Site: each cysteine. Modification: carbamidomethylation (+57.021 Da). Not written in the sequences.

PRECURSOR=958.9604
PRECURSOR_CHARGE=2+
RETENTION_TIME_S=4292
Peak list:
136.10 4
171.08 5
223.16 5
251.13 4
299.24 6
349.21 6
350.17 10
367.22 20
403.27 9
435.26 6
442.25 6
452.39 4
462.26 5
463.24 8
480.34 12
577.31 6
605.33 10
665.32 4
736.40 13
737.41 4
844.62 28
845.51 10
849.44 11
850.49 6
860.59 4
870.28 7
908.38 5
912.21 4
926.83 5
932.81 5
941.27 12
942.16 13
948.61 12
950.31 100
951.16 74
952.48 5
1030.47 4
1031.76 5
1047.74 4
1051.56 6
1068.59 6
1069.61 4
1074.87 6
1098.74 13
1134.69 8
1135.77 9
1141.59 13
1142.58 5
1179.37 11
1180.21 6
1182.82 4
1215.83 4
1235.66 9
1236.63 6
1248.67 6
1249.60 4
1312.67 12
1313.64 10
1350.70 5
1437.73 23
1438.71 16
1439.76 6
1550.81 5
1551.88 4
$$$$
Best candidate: QTHISDTSVVLSMDNNR
Confidence in the match: secure, 99%
Calculated mass: 1915.9058 Da | Matched intensity: 53% | Bond coverage: 10 of 16 | Neutral mass: 1915.906 Da | Cleavage: one end was not made by the enzyme | Order taken from the database: Q1-T2, S8-V9, S12-D14, N15-R17
Fragment annotation: b3-H2O at 349.21 | b3-NH3 at 350.17 | b3 at 367.22 | y3 at 403.27 | a4 at 452.39 | b4-H2O at 462.26 | b4-NH3 at 463.24 | b4 at 480.34 | b6-NH3 at 665.32 | y6 at 736.40 | y6 M+1 at 737.41 | y15++ at 844.62 | y7 at 849.44 | y7 M+1 at 850.49 | y8 at 948.61 | prec-H2O++ at 950.31 | b9-NH3 at 952.48 | y9-NH3 at 1030.47 | b10-NH3 at 1051.56 | b10 at 1068.59 | b10 M+1 at 1069.61 | y10 at 1134.69 | y11 at 1235.66 | y11 M+1 at 1236.63 | y12 at 1350.70 | y13 at 1437.73 | y13 M+1 at 1438.71 | y14 at 1550.81 | y14 M+1 at 1551.88

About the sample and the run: Species: Homo sapiens. Proteolytic enzyme: trypsin. Fragmentation: HCD; instrument: Orbitrap Fusion. Fragment masses are of low resolution, good to about 0.5 m/z.